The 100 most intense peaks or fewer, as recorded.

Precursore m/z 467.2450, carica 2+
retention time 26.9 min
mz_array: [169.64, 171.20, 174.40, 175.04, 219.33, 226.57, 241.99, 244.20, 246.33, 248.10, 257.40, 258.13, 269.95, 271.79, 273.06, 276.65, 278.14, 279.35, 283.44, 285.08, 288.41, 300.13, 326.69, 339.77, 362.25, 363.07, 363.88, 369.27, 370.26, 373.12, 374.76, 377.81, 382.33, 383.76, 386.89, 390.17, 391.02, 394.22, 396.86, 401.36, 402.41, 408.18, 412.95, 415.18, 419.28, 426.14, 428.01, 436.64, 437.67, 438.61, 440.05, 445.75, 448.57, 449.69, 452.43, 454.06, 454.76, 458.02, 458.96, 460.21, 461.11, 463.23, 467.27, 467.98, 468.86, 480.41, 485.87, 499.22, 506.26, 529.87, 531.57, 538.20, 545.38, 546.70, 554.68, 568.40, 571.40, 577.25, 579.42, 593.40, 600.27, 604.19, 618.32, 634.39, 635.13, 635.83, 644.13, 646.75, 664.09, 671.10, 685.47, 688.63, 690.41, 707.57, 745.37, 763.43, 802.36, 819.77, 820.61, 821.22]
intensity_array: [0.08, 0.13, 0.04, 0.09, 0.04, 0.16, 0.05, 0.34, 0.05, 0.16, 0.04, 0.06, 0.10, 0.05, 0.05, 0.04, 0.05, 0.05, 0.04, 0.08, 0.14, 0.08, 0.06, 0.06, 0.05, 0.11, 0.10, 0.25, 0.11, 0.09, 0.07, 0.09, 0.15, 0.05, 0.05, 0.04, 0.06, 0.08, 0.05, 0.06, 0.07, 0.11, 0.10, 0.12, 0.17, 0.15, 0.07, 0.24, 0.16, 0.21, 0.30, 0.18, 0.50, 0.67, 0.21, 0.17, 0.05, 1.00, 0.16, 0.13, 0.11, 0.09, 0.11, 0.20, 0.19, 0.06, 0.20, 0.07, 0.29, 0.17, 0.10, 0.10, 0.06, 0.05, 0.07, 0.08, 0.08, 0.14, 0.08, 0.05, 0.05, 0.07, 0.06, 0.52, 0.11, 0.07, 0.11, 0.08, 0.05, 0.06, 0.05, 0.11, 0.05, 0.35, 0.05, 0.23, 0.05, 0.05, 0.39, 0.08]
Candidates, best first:
1. IGEGASMIR 0.99
Calculated monoisotopic mass: 932.4750 Da
Precursor error: +0.5 ppm
Explained intensity: 25%
Cleavages seen: 7 of 8
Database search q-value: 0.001
From protein: Pyridoxal 5'-phosphate synthase subunit PdxS (pdxS, A0A4P9CBJ8)
Organism: Eubacterium maltosivorans
Residues the ladder does not order: M7-I8
Labelled peaks: b2+ (171.20), y1+ (175.04), b3+ (300.13), y7++ (382.33), y3+ (419.28), precursor-H2O++ (458.02), y4+ (506.26), y5+ (577.25), a7+ (618.32), y6+ (634.39), y7-H2O+ (745.37), y7+ (763.43), y8+ (820.61)

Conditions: The origin of the sample is Eubacterium maltosivorans. Experimental condition: material: cells; time: late exponential phase. Enzymatic digestion was performed using trypsin. Acquisition details: instrument LTQ Orbitrap, fragmentation CID. Fragments were measured at unit resolution, so match them within 0.5 m/z.